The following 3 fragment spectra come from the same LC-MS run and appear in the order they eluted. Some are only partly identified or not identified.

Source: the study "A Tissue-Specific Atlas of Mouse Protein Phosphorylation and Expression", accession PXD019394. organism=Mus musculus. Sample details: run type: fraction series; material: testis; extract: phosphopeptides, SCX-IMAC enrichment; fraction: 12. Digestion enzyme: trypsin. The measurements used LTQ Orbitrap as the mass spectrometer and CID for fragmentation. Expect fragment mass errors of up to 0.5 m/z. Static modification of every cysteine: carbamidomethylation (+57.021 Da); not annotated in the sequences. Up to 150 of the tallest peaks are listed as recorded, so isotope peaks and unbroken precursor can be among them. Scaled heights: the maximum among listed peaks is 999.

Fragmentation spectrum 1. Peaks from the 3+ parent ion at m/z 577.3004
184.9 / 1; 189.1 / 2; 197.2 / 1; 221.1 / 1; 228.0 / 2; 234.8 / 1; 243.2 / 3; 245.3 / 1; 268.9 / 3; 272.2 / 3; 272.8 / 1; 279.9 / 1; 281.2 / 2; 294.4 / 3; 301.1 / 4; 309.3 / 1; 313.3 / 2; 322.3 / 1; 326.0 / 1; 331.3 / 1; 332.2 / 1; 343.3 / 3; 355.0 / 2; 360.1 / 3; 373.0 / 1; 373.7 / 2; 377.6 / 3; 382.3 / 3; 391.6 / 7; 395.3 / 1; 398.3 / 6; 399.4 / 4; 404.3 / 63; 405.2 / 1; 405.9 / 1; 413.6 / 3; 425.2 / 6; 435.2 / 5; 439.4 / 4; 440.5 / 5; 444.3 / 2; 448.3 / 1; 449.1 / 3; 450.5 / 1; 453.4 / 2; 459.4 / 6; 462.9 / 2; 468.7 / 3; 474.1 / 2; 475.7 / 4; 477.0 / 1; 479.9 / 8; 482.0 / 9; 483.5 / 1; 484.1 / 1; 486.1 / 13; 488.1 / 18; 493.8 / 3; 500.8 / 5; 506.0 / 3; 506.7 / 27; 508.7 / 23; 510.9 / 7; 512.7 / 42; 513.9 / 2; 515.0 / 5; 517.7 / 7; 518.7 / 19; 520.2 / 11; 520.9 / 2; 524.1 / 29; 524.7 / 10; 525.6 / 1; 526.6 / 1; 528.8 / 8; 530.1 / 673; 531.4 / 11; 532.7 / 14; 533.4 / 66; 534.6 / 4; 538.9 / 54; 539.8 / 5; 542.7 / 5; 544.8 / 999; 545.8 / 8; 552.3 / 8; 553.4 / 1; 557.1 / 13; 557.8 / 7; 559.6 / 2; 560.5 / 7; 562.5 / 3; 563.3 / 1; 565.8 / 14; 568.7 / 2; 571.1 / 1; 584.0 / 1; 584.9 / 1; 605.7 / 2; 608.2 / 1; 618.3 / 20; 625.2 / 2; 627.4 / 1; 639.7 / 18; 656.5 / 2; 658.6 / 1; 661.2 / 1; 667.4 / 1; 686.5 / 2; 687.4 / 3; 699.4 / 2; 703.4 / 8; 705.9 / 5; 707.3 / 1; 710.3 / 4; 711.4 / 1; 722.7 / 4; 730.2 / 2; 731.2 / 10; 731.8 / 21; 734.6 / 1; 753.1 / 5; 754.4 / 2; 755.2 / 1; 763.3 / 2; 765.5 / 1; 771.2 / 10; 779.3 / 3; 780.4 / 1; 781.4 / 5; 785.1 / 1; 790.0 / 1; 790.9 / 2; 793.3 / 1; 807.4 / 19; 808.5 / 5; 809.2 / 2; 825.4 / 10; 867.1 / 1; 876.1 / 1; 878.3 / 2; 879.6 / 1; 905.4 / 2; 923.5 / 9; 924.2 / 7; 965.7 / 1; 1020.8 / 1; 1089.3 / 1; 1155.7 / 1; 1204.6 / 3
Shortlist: {"TS[Phospho]PSKPSSAPALKPGPK": "moderate", "T[Phospho]SPSKPSSAPALKPGPK": "very weak", "TSPS[Phospho]KPSSAPALKPGPK": "very weak"}
The fragments leave the site open.
Neutral mass: 1728.879 Da
Labelled peaks (first sequence): y8^2+ 404.3, precursor-98^3+ 544.8, b13-98^2+ 618.3, y15^2+ 731.8

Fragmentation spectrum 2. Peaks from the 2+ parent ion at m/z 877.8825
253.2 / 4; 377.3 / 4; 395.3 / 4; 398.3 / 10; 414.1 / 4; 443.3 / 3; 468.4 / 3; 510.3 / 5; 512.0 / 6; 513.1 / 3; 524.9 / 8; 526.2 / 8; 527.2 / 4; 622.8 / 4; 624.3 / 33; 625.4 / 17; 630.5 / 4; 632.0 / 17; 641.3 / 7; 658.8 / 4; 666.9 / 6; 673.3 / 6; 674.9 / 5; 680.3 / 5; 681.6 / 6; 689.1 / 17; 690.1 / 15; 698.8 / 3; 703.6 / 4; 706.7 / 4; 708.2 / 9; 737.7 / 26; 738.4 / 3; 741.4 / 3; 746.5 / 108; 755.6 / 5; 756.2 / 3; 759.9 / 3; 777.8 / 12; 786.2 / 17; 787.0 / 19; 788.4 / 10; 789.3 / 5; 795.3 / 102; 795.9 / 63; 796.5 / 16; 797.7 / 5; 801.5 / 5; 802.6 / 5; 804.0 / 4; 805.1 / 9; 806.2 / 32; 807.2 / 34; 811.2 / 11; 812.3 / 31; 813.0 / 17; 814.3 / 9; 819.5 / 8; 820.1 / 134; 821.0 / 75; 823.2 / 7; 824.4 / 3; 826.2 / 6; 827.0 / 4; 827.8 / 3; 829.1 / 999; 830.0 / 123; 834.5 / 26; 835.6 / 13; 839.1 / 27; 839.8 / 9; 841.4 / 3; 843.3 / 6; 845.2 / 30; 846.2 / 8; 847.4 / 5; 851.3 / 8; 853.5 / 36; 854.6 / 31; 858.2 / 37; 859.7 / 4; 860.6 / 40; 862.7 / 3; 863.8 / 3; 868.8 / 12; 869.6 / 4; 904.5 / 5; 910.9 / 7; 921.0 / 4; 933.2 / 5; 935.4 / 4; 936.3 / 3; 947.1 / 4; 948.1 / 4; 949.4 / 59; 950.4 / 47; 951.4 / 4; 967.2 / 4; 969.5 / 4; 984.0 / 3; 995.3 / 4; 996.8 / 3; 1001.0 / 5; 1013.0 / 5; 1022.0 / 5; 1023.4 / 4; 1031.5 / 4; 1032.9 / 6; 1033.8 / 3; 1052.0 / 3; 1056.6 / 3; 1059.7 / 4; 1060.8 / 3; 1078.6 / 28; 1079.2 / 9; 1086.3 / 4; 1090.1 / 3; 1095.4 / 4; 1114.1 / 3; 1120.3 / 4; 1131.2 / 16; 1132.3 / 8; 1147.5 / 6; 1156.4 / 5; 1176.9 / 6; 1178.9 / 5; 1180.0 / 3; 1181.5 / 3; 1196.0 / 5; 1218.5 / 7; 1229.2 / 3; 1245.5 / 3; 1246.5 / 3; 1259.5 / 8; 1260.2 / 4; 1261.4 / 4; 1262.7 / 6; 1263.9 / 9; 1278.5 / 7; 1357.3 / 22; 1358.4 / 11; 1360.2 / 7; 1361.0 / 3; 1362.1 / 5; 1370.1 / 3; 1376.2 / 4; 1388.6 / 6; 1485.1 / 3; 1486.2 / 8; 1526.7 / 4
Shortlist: {"IRKPEPLDES[Phospho]DNDF": "very strong"}
Cleavages seen: 7 of 13; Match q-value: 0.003; Protein match: Clusterin-associated protein 1 (Cluap1, Q8R3P7); Neutral mass: 1753.750 Da
Labelled peaks: b5 624.3, b5 isotope 625.4, b12^2+ 737.7, b13-98^2+ 746.5, b13^2+ 795.3, y6 806.2, y13-18^2+ 812.3, precursor-98^2+ 829.1, b7 834.5, b7 isotope 835.6, b8 949.4, b9 1078.6, y11 1357.3, y11 isotope 1358.4

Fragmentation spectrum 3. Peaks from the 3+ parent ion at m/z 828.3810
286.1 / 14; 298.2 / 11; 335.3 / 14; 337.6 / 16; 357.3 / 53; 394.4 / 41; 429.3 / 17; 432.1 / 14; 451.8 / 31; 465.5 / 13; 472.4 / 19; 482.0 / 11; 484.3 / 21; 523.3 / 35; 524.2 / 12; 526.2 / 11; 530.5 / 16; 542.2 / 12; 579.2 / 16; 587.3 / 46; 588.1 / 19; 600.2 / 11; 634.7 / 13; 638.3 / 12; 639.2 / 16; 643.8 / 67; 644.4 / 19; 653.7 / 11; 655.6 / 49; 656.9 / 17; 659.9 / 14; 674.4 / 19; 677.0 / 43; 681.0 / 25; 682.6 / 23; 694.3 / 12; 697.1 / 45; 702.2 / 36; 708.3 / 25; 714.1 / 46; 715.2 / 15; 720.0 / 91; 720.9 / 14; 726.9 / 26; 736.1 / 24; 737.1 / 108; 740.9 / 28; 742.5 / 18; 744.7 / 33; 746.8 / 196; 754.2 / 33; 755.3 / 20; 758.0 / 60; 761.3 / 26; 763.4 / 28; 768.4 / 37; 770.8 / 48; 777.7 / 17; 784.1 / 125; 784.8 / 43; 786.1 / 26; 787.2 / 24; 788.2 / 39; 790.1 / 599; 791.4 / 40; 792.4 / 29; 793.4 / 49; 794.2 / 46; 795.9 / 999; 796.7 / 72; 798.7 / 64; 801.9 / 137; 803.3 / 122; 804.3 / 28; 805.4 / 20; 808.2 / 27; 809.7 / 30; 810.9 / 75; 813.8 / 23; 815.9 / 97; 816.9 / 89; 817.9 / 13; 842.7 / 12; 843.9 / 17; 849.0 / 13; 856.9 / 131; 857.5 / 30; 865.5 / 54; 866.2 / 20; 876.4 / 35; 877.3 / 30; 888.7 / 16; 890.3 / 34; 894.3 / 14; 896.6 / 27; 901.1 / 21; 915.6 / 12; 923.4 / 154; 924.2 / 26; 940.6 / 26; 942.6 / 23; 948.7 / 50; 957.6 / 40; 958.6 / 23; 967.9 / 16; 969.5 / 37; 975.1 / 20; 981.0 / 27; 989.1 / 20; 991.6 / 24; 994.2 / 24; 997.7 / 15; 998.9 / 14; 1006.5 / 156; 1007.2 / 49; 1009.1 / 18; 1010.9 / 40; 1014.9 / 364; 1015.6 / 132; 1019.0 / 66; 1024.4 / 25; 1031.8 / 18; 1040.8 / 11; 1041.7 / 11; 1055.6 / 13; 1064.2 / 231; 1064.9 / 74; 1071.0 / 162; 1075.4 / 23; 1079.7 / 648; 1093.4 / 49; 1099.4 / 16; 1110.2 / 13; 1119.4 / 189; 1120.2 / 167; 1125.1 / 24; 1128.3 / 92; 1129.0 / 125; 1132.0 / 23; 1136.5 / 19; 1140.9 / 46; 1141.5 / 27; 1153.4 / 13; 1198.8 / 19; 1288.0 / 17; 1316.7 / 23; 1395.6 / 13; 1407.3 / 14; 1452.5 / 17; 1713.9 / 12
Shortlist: {"NLEDS[Phospho]DQEADIEEKITEIRR": "very strong"}
Cleavages seen: 6 of 19; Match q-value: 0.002; Protein match: Single-pass membrane and coiled-coil domain-containing protein 2 (Smco2, Q9DA21); Neutral mass: 2482.121 Da
Labelled peaks: b3 357.3, b12^2+ or y18-98^3+ 720.0, y12^2+ or b6-17 737.1, y18-18^3+ 746.8, b6 754.2, b6 isotope 755.3, precursor-98^3+ 795.9, y13^2+ 801.9, y15^2+ 923.4, y16-98^2+ 957.6, y16^2+ 1006.5, y17-98^2+ 1014.9, y17^2+ 1064.2, y18-98^2+ 1079.7, b10-98 1099.4, y18-18^2+ 1119.4, y18^2+ 1129.0